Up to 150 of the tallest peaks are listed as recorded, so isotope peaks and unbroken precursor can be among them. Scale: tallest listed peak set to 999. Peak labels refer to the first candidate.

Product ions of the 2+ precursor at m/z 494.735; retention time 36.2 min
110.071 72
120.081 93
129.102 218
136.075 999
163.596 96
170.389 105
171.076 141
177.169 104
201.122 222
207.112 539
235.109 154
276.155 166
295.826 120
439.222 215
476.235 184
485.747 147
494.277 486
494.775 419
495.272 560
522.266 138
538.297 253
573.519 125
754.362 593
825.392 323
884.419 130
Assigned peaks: imm Y = 136.075; y6 = 754.362; a2 = 207.112; y7 = 825.392; y4 = 538.297; y1-18 = 129.102; y3 = 439.222; y2 = 276.155; b2 = 235.109
Best match: YASEVYEK
Probability: 99%
Runners-up: none
PTMs: none; Matched intensity: 52%; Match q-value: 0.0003; Stretches of unproven order: S3-E4, E7-K8

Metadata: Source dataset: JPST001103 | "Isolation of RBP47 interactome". Species: Arabidopsis thaliana. Sample details: material: leaf; extract: anti-GFP immunoprecipitate, on-bead tryptic digest. Peptides were produced with trypsin as the protease. Instrument | LTQ Orbitrap.